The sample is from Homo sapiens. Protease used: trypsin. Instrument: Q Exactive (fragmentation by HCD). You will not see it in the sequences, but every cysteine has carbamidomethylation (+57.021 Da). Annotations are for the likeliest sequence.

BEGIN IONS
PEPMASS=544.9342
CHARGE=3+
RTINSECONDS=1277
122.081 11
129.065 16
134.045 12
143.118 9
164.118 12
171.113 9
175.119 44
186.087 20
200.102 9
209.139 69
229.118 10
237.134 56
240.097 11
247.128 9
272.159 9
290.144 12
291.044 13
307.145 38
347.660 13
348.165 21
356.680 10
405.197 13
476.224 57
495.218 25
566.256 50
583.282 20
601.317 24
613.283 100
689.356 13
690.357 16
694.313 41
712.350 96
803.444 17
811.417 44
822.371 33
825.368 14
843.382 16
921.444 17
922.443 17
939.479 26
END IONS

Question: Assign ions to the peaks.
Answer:
  175.119 y1+ +R
  290.144 y2+ +D
  476.224 y3+ +W
  613.283 y4+ +H
  307.145 y4++
  712.350 y5+ +V
  356.680 y5++
  811.417 y6+ +V
  939.479 y7+ +Q
  237.134 b2+ +HV
  495.218 b4+ +EE
  566.256 b5+ +A
  694.313 b6+ +Q
  347.660 b6++
  822.371 b7+ +Q
  921.444 b8+ +V
  922.443 y7-NH3+
  348.165 b3-H2O+
  209.139 a2+
  200.102 int(AQ)
  229.118 int(VE)

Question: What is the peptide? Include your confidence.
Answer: HVEEAQQVVHWDR (confidence 0.99)

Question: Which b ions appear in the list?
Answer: b2, b4, b5, b6, b7 and b8.

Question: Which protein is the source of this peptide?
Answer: Matrix remodeling-associated protein 8 (MXRA8, Q9BRK3), residues 197 to 209.